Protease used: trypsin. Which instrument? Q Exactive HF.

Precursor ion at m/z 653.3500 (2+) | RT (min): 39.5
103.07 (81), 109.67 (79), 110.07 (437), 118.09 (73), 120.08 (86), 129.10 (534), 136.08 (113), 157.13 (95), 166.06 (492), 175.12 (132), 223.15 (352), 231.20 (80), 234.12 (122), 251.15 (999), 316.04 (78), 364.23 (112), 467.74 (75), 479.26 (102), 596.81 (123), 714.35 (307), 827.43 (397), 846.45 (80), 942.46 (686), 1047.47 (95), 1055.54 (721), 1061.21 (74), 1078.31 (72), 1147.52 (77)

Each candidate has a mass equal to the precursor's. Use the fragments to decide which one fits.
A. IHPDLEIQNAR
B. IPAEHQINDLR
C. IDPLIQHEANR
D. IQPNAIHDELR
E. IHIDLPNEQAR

It's E: IHIDLPNEQAR. Matching the b and y ions to the spectrum gives 4 for A, 2 for B, 2 for C, 2 for D and 9 for E.

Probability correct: 99%
Peak annotations: 110.07 -> imm(H), 175.12 -> y1+, 223.15 -> a2+, 251.15 -> b2+, 364.23 -> b3+, 479.26 -> b4+, 596.81 -> y10++, 714.35 -> y6+, 827.43 -> y7+, 942.46 -> y8+, 1055.54 -> y9+